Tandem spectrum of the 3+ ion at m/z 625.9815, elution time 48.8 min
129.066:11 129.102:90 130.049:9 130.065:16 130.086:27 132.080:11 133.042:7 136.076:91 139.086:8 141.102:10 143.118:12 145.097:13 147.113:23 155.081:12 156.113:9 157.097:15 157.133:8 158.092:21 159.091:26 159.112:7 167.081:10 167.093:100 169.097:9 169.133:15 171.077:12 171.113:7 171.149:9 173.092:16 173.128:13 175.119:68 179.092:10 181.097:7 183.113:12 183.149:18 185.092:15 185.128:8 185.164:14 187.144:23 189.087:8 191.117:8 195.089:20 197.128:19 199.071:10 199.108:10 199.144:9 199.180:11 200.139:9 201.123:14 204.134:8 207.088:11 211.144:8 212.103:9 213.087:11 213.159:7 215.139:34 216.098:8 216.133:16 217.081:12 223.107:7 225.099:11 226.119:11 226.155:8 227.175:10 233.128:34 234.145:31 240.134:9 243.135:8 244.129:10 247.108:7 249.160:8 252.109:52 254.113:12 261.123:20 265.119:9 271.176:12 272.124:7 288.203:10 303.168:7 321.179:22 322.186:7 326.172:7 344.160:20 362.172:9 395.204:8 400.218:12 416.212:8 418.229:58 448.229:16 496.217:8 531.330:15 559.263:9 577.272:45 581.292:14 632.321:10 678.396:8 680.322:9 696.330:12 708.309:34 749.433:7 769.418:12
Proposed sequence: [+57.0215]-HGPVEMPYTLLYPSSK (80%); or H[+57.0215]GPVEMPYTLLYPSSK (5%)
The fragments leave the site open.
Measured neutral mass: 1874.923 Da
Assignments, taking the likeliest candidate: a1 167.093, imm(Y) 136.076, y1-18 129.102, y4 418.229, b2 252.109, b5 577.272, b6 708.309, y2 234.145, y1-17 130.086, y1 147.113, y3 321.179, int PYT-18 344.160, b1 195.089, y2-18 216.133, b4 448.229, y5 581.292, y4-18 400.218, int PSS-18 254.113, a6 680.322, int PYT 362.172, b5-18 559.263, y3-18 303.168, int PSS 272.124, int PVE 326.172

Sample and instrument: Digest: trypsin. The technique used to fragment the peptides was HCD.